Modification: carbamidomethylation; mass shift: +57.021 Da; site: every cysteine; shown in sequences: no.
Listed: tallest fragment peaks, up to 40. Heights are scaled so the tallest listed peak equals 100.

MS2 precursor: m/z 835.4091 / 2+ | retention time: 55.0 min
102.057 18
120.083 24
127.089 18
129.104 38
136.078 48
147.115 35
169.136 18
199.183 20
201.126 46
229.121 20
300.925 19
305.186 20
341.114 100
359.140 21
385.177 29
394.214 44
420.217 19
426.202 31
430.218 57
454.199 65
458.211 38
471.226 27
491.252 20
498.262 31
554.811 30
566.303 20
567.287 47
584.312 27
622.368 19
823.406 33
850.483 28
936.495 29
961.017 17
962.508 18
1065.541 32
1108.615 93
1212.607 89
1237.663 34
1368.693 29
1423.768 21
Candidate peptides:
* GPM(ox)GVFELNAFADGTK	98%
Modified residues: oxidation on M3
Formula: C74H112N18O24S
Calculated mass: 1668.7818 Da
Precursor mass error: +13.1 ppm
Matched intensity: 41%
Bonds covered: 10 of 15
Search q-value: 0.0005
Protein's organism: Brochothrix thermosphacta
Stretches of unproven order: G1-M3, N9-F11, G14-T15
Marked peaks:
102.057 18 imm. E
120.083 24 imm. F
127.089 18 a2
129.104 38 y1-H2O
136.078 48 none
147.115 35 y1
169.136 18 none
199.183 20 none
201.126 46 none
229.121 20 none
300.925 19 none
305.186 20 y3
341.114 100 none
359.140 21 b4
385.177 29 none
394.214 44 b5-CH4SO
420.217 19 y4
426.202 31 none
430.218 57 a5
454.199 65 none
458.211 38 b5
471.226 27 none
491.252 20 y5
498.262 31 none
554.811 30 none
566.303 20 none
567.287 47 none
584.312 27 none
622.368 19 none
823.406 33 y8
850.483 28 none
936.495 29 y9
961.017 17 none
962.508 18 none
1065.541 32 y10
1108.615 93 none
1212.607 89 y11
1237.663 34 none
1368.693 29 y13
1423.768 21 none

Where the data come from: Experimental condition: material: bacterial cells; medium: meat simulation medium; time: exponential growth phase. Proteins were cut into peptides with trypsin. MS2 spectra: HCD, acquired on Q Exactive HF-X.